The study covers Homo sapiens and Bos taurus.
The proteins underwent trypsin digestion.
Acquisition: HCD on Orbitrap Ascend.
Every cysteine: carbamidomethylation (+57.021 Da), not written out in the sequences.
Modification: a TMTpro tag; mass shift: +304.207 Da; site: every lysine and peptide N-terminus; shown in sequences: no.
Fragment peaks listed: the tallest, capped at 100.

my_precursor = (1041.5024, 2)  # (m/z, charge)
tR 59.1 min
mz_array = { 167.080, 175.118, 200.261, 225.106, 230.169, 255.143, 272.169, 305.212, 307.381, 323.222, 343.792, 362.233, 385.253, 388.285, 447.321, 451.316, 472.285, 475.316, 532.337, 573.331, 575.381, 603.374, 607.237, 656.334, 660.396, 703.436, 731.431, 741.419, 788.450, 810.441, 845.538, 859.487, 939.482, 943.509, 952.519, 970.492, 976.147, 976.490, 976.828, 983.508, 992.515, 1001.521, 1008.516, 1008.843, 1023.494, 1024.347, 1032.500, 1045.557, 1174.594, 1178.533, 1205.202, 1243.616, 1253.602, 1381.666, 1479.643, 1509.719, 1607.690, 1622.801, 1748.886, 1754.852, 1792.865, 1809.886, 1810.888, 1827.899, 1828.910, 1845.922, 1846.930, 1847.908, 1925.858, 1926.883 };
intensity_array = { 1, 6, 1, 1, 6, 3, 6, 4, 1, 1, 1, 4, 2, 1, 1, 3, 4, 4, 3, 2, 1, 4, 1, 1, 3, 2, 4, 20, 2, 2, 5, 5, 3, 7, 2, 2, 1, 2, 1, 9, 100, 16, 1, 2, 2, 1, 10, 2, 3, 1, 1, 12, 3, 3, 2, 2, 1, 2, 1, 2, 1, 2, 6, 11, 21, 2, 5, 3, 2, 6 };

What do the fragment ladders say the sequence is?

Precursor m/z = 1041.5024, charge = 2+, neutral mass = 2080.990 Da.

y ions in order from the C-terminus, measured from water plus a proton (19.018):
y1 175.118: +156.100 = R
y2 272.169: +97.051 = P
y3 385.253: +113.084 = L/I
y4 472.285: +87.032 = S
y5 573.331: +101.046 = T
y7 741.419: +168.088 = a gap, perhaps A + P
y 1479.643: +738.224 = a stretch of undetermined residues
y 1607.690: +128.047 = a gap, perhaps Q, or A + G
What remains between the final y ion and the whole peptide (MH+)? 474.31 = a gap, perhaps A + V, or G + L/I, after taking off the terminal +304.21

b ladder as read from the N-terminus, with a proton (1.007) as the base:
b1 362.233: +361.226 = G with the terminal +304.21
b2 475.316: +113.083 = L/I
b3 532.337: +57.021 = G
b4 603.374: +71.037 = A
b5 660.396: +57.022 = G
b6 731.431: +71.035 = A
b7 788.450: +57.019 = G
b8 859.487: +71.037 = A
b 1045.557: +186.070 = a gap, perhaps W, or A + D, or E + G
b 1174.594: +129.037 = E

From b 1174.594, y 741.419 and the neutral mass: 166.99 = S(+79.97)

These singly charged ions give only part of the sequence: GLGAGAGA<186.070>ES(ph)<168.088>TSLPR. Mass does not tell L from I, so L stands for either.

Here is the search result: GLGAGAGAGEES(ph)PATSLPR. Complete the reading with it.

186.070 = GE (calculated 186.064)
168.088 = PA (calculated 168.090)
Peptide mass: 2081.012 Da (calculated).

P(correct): 0.99
Identified fragments: y1 +R = 175.12, y2 +P = 272.17, y3 +L = 385.25, y4 +S = 472.29, y5 +T = 573.33, y7 +PA = 741.42, y15 = 1479.64, y17 +GA = 1607.69, b1 +G = 362.23, b2 +L = 475.32, b3 +G = 532.34, b4 +A = 603.37, b5 +G = 660.40, b6 +A = 731.43, b7 +G = 788.45, b8 +A = 859.49, b10 +GE = 1045.56, b11 +E = 1174.59, y2-NH3 = 255.14, y8-H3PO4 = 810.44, y9-H3PO4 = 939.48, y13-H3PO4 = 1253.60, y15-H3PO4 = 1381.67, y17-H3PO4 = 1509.72, y18-H3PO4 = 1622.80, b12-H3PO4 = 1243.62, a2 = 447.32, a4 = 575.38, a6 = 703.44, prec-H3PO4++ = 992.52, prec-H2O++ = 1032.50, tag ion = 305.21